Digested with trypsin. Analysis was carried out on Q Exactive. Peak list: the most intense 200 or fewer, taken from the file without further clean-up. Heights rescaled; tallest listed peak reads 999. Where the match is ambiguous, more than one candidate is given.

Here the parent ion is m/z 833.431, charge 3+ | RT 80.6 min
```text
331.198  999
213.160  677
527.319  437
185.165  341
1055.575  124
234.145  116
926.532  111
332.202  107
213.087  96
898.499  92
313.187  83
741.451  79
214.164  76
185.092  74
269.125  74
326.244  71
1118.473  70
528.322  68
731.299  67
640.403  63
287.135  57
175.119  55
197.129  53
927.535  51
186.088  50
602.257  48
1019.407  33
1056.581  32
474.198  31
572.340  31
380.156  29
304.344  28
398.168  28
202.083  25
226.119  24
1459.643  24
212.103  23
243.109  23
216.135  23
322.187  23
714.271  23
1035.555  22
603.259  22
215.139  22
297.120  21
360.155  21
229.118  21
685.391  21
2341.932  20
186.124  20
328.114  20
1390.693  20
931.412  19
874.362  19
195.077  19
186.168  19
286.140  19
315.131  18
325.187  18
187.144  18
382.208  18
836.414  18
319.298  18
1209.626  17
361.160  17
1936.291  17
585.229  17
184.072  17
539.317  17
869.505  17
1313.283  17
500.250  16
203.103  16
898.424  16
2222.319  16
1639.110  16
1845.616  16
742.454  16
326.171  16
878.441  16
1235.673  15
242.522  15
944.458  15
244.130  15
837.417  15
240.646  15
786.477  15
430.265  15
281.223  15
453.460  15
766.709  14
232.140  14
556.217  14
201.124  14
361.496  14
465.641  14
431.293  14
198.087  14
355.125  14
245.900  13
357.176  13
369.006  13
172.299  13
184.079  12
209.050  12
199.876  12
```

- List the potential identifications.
  - LVIPDFNQESSNVEGQTLPVPSK: 99%

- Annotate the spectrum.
  * 234.145 = y2
* 331.198 = y3
* 430.265 = y4
* 527.319 = y5
* 640.403 = y6
* 741.451 = y7
* 869.505 = y8
* 926.532 = y9
* 1055.575 = y10
* 213.160 = b2
* 326.244 = b3
* 685.391 = b6
* 216.135 = y2-H2O
* 313.187 = y3-H2O
* 185.165 = a2
* 184.072 = internal SN-H2O
* 185.092 = internal PS
* 186.088 = internal GQ
* 187.144 = internal TL-CO
* 197.129 = internal PV
* 201.124 = internal VE-CO
* 202.083 = internal SN
* 213.087 = internal PD
* 215.139 = internal TL
* 229.118 = internal VE
* 243.109 = internal NQ
* 269.125 = internal GQT-H2O
* 286.140 = internal VEG
* 287.135 = internal GQT
* 297.120 = internal EGQ-H2O
* 315.131 = internal EGQ
* 326.171 = internal IPD
* 360.155 = internal PDF
* 474.198 = internal PDFN
* 602.257 = internal PDFNQ
* 731.299 = internal PDFNQE
* 186.168 = a2 isotope
* 214.164 = b2 isotope
* 332.202 = y3 isotope
* 528.322 = y5 isotope
* 603.259 = internal PDFNQ isotope
* 742.454 = y7 isotope
* 927.535 = y9 isotope
* 1056.581 = y10 isotope

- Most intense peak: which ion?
  m/z 331.198 is y3: the last 3 residues (PSK), charge 1+.

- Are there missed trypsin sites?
  No missed sites.